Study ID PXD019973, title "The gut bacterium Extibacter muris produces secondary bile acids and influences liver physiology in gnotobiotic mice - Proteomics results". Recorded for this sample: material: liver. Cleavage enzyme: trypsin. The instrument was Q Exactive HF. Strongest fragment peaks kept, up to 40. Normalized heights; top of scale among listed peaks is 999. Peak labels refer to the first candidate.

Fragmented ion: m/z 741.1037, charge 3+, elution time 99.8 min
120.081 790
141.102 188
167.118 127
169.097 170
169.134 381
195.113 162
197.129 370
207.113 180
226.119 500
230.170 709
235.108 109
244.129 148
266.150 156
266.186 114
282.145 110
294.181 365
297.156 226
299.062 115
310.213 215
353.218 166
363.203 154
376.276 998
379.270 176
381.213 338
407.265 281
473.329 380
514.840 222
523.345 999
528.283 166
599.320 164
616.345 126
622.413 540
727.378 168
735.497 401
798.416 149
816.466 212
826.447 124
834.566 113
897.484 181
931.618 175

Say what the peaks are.
y1 = 376.276, y2 = 523.345, y3 = 622.413, y4 = 735.497, y5 = 834.566, y6 = 931.618, y7(2+) = 514.840, b2 = 169.097, b3 = 266.150, b6 = 599.320, b8 = 798.416, b9 = 897.484, a2 = 141.102, int(PP-CO) = 167.118, int(VP-CO) = 169.134, int(PP) = 195.113, int(VP) = 197.129, int(PQ) = 226.119, int(PPS) = 282.145, int(PPV) = 294.181, int(PQA) = 297.156, int(PVL) = 310.213, int(PPSV) = 381.213, int(PPVL) = 407.265, int(PPSVF) = 528.283, imm F = 120.081, whole tag = 230.170

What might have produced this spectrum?
APPSVFAQVPQAPPVLVFK(tmt) (confidence 99%)

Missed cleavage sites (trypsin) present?
None were missed.

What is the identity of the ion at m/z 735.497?
m/z 735.497 represents y4, namely the last 4 residues (LVFK), charge 1+.

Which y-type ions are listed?
y1, y2, y3, y4, y5, y6 and y7.

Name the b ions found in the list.
b2, b3, b6, b8 and b9.